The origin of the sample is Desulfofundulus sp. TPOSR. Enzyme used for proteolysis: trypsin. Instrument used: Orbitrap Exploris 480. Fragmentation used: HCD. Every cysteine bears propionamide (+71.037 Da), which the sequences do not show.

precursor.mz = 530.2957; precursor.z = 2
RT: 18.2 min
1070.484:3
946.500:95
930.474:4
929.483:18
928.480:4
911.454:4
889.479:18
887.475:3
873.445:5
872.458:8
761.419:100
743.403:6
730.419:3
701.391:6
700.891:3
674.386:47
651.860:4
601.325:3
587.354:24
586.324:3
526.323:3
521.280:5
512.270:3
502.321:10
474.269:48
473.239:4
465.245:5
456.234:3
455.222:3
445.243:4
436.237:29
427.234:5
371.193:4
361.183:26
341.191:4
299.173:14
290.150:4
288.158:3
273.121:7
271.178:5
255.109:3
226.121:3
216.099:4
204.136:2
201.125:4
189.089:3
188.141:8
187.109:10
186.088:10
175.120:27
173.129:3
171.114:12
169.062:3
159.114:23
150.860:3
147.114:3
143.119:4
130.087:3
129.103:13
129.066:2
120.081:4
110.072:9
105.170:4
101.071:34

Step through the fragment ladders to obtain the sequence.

At charge 2+, a precursor m/z of 530.2957 gives a neutral mass of 1058.577 Da.

y ions, from the C-terminus, starting at water plus a proton (19.018):
y1 175.120: +156.102 = R
y2 290.150: +115.030 = D
y3 361.183: +71.033 = A
y4 474.269: +113.086 = L/I
y5 587.354: +113.085 = L/I
y6 674.386: +87.032 = S
y7 761.419: +87.033 = S
y8 889.479: +128.060 = Q
y9 946.500: +57.021 = G
Final y -> MH+: 113.08 = L/I

b-ion series, N-terminus onward, starting at 1.007 (a proton):
b2 171.114: +170.107 = maybe A + V, or G + L/I; order not shown
b3 299.173: +128.059 = Q
b? 473.239: +174.066 = perhaps C(+71.04), or S + S
b? 586.324: +113.085 = L/I

With a calculated mass of 1058.572 Da, IGQSSIIADR is the matched peptide. The ladders do not distinguish L from I.

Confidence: almost certain
Assignments: 101.071 Imm-Q | 143.119 a2 | 171.114 b2 | 173.129 internal SI-CO | 175.120 y1 | 186.088 internal GQ | 201.125 internal SI | 216.099 internal QS | 271.178 a3 | 273.121 y2-NH3 | 288.158 internal SSI | 290.150 y2 | 299.173 b3 | 361.183 y3 | 436.237 y8-H2O²⁺ | 445.243 y8²⁺ | 455.222 b5-H2O | 465.245 y9-NH3²⁺ | 473.239 b5 | 474.269 y4 | 586.324 b6 | 587.354 y5 | 674.386 y6 | 743.403 y7-H2O | 761.419 y7 | 872.458 y8-NH3 | 889.479 y8 | 929.483 y9-NH3 | 946.500 y9